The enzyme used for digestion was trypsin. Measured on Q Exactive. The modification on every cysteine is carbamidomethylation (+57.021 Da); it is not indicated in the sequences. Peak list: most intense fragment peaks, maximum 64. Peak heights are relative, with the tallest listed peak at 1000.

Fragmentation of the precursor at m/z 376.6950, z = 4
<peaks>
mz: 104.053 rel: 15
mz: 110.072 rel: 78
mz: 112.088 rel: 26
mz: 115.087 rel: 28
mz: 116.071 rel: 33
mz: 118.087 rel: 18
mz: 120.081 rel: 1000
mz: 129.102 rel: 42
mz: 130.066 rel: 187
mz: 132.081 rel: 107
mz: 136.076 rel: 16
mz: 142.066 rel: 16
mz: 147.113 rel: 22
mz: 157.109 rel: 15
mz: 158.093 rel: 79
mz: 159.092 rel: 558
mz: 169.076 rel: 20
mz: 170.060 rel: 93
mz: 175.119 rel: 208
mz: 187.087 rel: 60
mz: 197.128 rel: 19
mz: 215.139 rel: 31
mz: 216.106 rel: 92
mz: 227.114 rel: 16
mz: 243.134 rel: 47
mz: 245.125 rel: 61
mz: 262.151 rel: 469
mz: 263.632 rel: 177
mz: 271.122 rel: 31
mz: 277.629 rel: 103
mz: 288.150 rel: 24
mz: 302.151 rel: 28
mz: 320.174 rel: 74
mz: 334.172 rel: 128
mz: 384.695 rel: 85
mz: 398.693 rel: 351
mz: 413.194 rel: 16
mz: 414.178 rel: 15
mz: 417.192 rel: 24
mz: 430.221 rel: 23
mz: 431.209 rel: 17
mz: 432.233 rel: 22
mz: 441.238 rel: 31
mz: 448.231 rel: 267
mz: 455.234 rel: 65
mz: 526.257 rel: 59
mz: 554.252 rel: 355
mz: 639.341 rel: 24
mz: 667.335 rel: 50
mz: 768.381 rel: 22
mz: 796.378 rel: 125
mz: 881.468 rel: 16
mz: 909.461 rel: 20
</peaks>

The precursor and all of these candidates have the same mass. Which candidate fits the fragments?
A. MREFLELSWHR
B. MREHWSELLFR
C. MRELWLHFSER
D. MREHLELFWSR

Answer: D, MREHLELFWSR. Ion types: b and y; matched: 3 for A, 6 for B, 3 for C and 13 for D.

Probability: 99%
Peak labels: imm F at 120.081, imm W at 159.092, y2 at 262.151, b4 at 554.252, b6++ at 398.693, y3 at 448.231, y1 at 175.119, b5++ at 334.172, b6 at 796.378, b4++ at 277.629, y3-NH3++ at 216.106, y1-NH3 at 158.093, imm H at 110.072, b7++ at 455.234, y2-NH3 at 245.125, a4 at 526.257, b5 at 667.335, int. LE at 243.134, b2-NH3 at 271.122, int. LE-CO at 215.139, imm R-NH3 at 112.088, b3 at 417.192, a5 at 639.341, b2 at 288.150, y3-H2O at 430.221, a6 at 768.381, b7 at 909.461, y3-NH3 at 431.209, a7 at 881.468, y1-H2O at 157.109, imm M at 104.053